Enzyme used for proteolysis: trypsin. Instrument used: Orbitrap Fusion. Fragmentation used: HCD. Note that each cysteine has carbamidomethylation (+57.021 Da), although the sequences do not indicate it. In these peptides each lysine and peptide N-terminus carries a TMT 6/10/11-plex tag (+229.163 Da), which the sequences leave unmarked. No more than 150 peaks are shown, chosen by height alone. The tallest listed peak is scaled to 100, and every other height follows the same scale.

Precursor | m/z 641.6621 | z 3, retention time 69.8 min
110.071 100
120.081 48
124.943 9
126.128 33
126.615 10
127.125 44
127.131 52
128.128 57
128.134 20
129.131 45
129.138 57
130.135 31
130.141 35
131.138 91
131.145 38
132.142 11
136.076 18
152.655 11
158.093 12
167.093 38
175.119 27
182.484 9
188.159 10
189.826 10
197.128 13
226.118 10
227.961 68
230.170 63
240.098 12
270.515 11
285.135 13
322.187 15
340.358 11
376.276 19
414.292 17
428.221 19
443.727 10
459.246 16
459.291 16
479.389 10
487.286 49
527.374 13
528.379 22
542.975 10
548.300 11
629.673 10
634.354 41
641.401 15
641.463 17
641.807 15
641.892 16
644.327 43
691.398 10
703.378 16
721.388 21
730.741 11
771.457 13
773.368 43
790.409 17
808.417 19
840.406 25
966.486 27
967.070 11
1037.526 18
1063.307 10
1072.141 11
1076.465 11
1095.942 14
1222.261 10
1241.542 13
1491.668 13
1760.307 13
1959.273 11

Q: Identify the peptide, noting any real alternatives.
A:
* WAFSSTGALEGQHFR 99%

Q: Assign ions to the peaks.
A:
  110.071 H immonium
  120.081 F immonium
  126.128 reporter ion
  127.125 reporter ion
  127.131 reporter ion
  128.128 reporter ion
  128.134 reporter ion
  129.131 reporter ion
  129.138 reporter ion
  130.135 reporter ion
  130.141 reporter ion
  131.138 reporter ion
  131.145 reporter ion
  132.142 reporter ion M+1
  158.093 y1-17
  175.119 y1
  230.170 whole tag
  285.135 internal-HF
  322.187 y2
  443.727 y7(2+)
  459.246 y3
  459.291 a2
  487.286 b2
  634.354 b3
  644.327 y5
  703.378 b4-18
  721.388 b4
  773.368 y6
  790.409 b5-18
  808.417 b5
  966.486 b7
  1037.526 b8

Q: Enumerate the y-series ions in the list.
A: y1, y2, y3, y5, y6 and y7.

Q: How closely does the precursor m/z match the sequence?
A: Calculated m/z 641.6619 implies an error of +0.4 ppm.

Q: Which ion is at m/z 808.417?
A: m/z: 808.417 | Ion: b5 | Description: the first 5 residues (WAFSS), charge 1+

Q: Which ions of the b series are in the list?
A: b2, b3, b4, b5, b7 and b8.